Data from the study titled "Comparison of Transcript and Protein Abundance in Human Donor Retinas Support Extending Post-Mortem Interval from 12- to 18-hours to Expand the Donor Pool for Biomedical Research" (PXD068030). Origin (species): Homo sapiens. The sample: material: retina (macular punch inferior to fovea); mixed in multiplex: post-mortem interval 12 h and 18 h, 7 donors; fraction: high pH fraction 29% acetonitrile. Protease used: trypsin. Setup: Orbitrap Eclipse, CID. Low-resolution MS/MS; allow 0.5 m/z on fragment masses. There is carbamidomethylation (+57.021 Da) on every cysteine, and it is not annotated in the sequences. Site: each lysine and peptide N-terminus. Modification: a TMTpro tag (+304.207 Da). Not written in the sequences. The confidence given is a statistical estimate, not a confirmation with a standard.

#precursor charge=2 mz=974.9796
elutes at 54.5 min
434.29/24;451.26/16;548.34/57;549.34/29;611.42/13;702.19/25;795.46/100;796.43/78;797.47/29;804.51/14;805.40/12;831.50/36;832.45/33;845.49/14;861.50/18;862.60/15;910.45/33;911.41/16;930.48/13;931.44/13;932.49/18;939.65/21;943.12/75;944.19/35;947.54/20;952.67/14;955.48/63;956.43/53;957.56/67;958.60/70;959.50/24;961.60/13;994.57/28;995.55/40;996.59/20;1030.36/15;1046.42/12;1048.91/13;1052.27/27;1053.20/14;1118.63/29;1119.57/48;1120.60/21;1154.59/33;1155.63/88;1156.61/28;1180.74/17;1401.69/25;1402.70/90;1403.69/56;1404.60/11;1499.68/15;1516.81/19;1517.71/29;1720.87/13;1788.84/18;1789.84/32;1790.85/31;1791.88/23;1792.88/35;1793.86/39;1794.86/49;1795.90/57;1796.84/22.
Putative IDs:
1. ENPWYCPSCK 0.99
Molecular formula: C74[13C]14H131N17[15N]4O24S2; Monoisotopic mass: 1947.9468 Da; Intensity explained: 21%; Backbone bonds with an ion: 7 of 9; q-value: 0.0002; Protein: Ubiquitin carboxyl-terminal hydrolase 11 (USP11, P51784); Protein positions: 797-806; Organism: Homo sapiens; Observed mass: 1947.945 Da; Order taken from the database: P3-W4, P7-S8
Fragment ions:
ion	m/z
y1	451.26
y2	611.42
y4	795.46
y5	955.48
y6	1118.63
y8	1401.69
b1	434.29
b2	548.34
b4	831.50
b5	994.57
b6	1154.59